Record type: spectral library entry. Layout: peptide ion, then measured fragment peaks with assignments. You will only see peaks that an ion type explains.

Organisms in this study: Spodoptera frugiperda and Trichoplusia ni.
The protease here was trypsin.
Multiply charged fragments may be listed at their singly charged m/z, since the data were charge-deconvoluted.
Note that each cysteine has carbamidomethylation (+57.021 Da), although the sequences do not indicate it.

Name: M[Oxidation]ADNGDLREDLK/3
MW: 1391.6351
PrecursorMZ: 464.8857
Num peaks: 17
129.102 97 y1-18
130.086 56 y1-17
147.113 86 y1
155.081 7 b2-64
191.085 31 a2
219.080 10 b2
242.186 13 y2-18
260.197 100 y2
270.109 8 b3-64
401.177 6 int(RED)
514.262 82 int(DLRE)
556.199 8 b6-64
773.452 42 y6
945.496 9 y8
1059.542 9 y9
1069.453 20 b10-64
1174.573 7 y10
Probability: 0.99

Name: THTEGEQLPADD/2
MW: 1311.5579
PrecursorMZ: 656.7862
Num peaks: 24
110.072 14 H immonium
134.045 11 y1
141.102 49 int(PA-28)
169.097 76 int(PA)
187.071 13 int(EG)
231.062 7 y2-18
239.114 38 b2
249.072 26 y2
284.124 74 int(PAD)
315.130 8 int(GEQ)
320.109 12 y3
340.162 15 b3
399.151 15 y4-18
417.162 100 y4
451.193 6 b4-18
469.205 11 b4
526.227 5 b5
530.245 6 y5
637.257 8 b6-18
765.315 19 b7-18
783.327 57 b7
868.415 11 a8
878.397 21 b8-18
896.411 29 b8
Probability: 0.99

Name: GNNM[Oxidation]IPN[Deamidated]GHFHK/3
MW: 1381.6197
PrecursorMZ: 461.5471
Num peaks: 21
110.072 52 H immonium
120.081 8 F immonium
129.102 39 y1-18
130.086 19 y1-17
147.113 22 y1
155.045 23 b2-17
172.072 28 b2
213.087 8 int(PN[Deamidated])
262.085 43 int(NM[Oxidation])
266.162 15 y2-18
269.088 21 b3-17
284.172 15 y2
285.134 23 int(HF)
431.240 14 y3
550.289 7 y4-18
554.237 11 int(PN[Deamidated]GHF)
625.321 34 y5
663.300 10 y11^2
691.294 18 int(PN[Deamidated]GHFH)
740.347 31 y6
837.400 100 y7
Probability: 0.99

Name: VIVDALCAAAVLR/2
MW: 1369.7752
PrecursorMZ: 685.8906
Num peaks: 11
175.119 56 y1
185.165 100 a2
213.160 72 b2
286.140 28 int(VDA)
345.157 17 int(ALC)
600.383 22 y6
760.412 57 y7
873.497 31 y8
944.535 31 y9
1059.562 49 y10
1158.630 56 y11
Probability: 0.90

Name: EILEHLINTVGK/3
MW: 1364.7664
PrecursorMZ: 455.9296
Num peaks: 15
110.072 100 H immonium
129.102 56 y1-18
130.086 33 y1-17
147.113 52 y1
186.124 19 y2-18
204.134 72 y2
215.139 58 a2
303.204 20 y3
362.182 18 int(LEH-18)
380.192 40 int(LEH)
518.294 23 y5
604.308 24 b5-18
631.378 29 y6
744.461 27 y7
881.521 52 y8
Probability: 0.99